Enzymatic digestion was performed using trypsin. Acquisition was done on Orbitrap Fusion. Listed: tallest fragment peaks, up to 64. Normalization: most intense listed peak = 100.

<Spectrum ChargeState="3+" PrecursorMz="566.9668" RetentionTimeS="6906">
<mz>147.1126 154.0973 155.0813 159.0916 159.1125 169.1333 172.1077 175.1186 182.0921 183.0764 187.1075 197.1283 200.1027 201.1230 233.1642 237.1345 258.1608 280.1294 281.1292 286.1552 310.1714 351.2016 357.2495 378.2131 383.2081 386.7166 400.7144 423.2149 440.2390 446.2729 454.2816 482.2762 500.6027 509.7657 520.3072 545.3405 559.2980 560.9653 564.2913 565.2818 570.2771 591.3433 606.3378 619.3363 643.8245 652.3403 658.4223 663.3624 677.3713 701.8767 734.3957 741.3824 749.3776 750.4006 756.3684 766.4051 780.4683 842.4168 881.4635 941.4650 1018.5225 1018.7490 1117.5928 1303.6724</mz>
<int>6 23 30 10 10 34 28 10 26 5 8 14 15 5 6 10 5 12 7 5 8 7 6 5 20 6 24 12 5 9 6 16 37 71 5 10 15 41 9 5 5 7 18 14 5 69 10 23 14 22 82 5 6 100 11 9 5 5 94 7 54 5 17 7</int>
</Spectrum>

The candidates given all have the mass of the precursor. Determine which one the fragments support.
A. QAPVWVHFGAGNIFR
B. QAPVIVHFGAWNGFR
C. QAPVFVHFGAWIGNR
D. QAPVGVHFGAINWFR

A, QAPVWVHFGAGNIFR. b and y ion matches: 14 for A, 6 for B, 7 for C and 6 for D.

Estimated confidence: firm
Peaks accounted for:
- 750.40: y13++
- 881.46: y8+
- 734.40: y7+
- 509.77: y9++
- 652.34: y11++
- 1018.52: y9+
- 560.97: precursor-H2O+++
- 500.60: y13+++
- 169.13: int. PV-CO
- 172.11: a2+
- 182.09: b2-H2O+
- 400.71: b7-H2O++
- 663.36: b6-H2O+
- 701.88: y12++
- 383.21: int. PVW
- 606.34: y5+
- 1117.59: y10+
- 482.28: int. PVWV
- 200.10: b2+
- 559.30: y10++
- 197.13: int. PV
- 619.34: int. PVWVH
- 677.37: y6+
- 280.13: b3-NH3+
- 423.21: int. WVH
- 159.09: Imm-W
- 237.13: int. VH
- 175.12: y1+
- 564.29: b5-H2O+
- 766.41: int. PVWVHF
- 1303.67: y11+
- 565.28: b5-NH3+
- 258.16: int. VW-CO
- 286.16: int. VW
- 183.08: b2-NH3+
- 643.82: y11-NH3++
- 378.21: b4-H2O+